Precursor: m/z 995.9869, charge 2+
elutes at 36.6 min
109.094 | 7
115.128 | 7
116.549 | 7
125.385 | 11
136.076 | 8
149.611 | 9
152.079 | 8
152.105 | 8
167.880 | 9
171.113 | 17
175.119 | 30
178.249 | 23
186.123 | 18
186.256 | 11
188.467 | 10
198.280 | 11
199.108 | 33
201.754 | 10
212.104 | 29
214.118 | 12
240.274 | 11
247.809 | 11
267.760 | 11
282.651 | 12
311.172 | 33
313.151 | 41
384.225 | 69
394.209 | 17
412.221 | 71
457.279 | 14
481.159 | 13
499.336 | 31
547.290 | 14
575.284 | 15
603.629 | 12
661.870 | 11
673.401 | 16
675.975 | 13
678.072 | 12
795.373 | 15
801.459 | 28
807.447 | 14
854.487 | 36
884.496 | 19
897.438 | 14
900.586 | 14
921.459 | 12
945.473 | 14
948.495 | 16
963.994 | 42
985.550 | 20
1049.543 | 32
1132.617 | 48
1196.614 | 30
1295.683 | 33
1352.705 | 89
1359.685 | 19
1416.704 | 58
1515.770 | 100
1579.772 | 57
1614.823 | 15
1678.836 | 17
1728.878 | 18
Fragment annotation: 175.12 y(1) +R, 499.34 y(4) +PVK, 673.40 y(6) +SS, 801.46 y(7) +Q, 948.50 y(8) +M[+15.9949], 1049.54 y(9) +T, 1196.61 y(10) +F, 1359.69 y(11) +Y, 1416.70 y(12) +G, 1579.77 y(13) +Y, 1678.84 y(14) +V, 945.47 y(16)++ +PN, 199.11 b(2) +TP, 313.15 b(3) +N, 412.22 b(4) +V, 575.28 b(5) +Y, 795.37 b(7) +GY, 884.50 y(8)-CH4SO, 985.55 y(9)-CH4SO, 1132.62 y(10)-CH4SO, 1295.68 y(11)-CH4SO, 1352.71 y(12)-CH4SO, 1515.77 y(13)-CH4SO, 1614.82 y(14)-CH4SO, 1728.88 y(15)-CH4SO, 394.21 b(4)-H2O, 171.11 a(2), 384.23 a(4), 547.29 a(5), 963.99 precursor-CH4SO++, 311.17 PNV internal, 136.08 imm. Y
Candidate sequences:
1. TPNVYGYFTM[+15.9949]QSSPVKR (prob. 0.99)
Calculated mass: 1989.9618 Da | Precursor error: -1.3 ppm | Matched intensity: 73% | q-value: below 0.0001 | Measured neutral mass: 1989.959 Da | Order taken from the database: P14-K16

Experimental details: The sample was taken from Prevotella intermedia ATCC 25611 = DSM 20706. Sample conditions: strain: ATCC 25611. The proteins had been digested by trypsin. Instrument for these spectra: Orbitrap Fusion Lumos.